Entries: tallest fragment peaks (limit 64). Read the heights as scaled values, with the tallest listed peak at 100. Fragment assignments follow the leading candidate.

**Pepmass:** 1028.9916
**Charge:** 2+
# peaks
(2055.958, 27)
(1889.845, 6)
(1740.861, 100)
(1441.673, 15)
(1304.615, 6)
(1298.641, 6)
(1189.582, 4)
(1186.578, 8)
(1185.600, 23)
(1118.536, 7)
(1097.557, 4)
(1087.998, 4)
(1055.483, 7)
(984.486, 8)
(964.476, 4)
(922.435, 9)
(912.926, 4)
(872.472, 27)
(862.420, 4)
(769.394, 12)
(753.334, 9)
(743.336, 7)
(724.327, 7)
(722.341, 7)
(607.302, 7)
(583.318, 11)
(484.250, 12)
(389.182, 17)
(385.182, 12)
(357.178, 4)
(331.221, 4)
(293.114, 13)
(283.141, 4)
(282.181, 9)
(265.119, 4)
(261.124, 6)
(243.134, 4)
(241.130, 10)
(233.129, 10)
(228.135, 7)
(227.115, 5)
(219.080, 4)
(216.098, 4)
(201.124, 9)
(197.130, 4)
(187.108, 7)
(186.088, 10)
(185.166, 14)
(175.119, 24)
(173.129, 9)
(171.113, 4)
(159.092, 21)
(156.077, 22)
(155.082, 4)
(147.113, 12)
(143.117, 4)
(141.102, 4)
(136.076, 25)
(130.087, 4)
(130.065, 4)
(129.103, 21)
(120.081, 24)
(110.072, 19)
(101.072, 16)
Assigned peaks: y1 +R at 175.119, y6 at 724.327, y8 +FL at 984.486, y9 +L at 1097.557, y15 at 1740.861, b3 +AGG at 186.088, y15-NH3 2+ at 862.420, a2 at 101.072, F immonium at 120.081, Y immonium at 136.076
Suggested sequence: AGGMPPATNYLFLGDYVDR (90%)
Elemental formula: C93H137N23O28S
Bond coverage: 6 of 18
Neutral mass: 2055.969 Da
Residues whose order the peaks leave open: A1-G3, P5-Y10, F12-L13, G14-D18

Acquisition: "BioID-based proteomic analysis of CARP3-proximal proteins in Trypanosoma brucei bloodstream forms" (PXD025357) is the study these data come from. In terms of species, the sample is from Trypanosoma brucei. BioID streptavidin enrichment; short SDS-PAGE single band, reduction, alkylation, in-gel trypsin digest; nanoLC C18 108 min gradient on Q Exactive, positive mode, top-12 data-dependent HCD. Conditions of this sample: material: cells; time: bloodstream form. Enzymatic digestion was performed using trypsin. What were the spectra measured on? Q Exactive. Where isotope peaks gave a fragment's charge, it was converted to its singly charged m/z.